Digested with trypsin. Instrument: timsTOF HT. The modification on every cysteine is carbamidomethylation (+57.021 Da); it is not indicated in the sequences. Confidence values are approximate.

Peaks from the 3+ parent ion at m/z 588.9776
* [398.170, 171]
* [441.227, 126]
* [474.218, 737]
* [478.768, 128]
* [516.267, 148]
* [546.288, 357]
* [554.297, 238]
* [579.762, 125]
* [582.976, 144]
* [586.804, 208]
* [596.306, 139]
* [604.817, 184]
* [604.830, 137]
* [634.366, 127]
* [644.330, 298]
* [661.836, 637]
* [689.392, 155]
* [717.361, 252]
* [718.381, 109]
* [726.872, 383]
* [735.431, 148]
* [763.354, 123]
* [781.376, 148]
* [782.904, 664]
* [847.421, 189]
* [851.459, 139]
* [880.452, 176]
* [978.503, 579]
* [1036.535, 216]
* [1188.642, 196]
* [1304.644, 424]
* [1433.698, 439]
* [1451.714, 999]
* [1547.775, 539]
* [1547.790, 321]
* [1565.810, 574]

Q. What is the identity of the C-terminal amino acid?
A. Aspartate (D)

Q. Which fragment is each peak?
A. 474.218 -> y4; 644.330 -> y6 +GI; 781.376 -> y7 +H; 880.452 -> y8 +V; 1036.535 -> y10 +GV; 554.297 -> y11++ +A; 604.817 -> y12++ +T; 661.836 -> y13++ +N; 1451.714 -> y14 +E; 782.904 -> y15++ +L; 596.306 -> y12-NH3++; 1304.644 -> y13-H2O; 1433.698 -> y14-H2O; 717.361 -> y14-H2O++; 1547.775 -> y15-NH3; 582.976 -> parent-H2O+++

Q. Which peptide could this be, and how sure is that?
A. {"SLLENTAGVVHGIPDKD": "confident, 99%"}

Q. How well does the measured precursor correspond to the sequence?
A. m/z (calc) = 588.9757; error = +3.2 ppm.

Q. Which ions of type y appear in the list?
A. y4, y6, y7, y8, y10, y11, y12, y13, y14 and y15.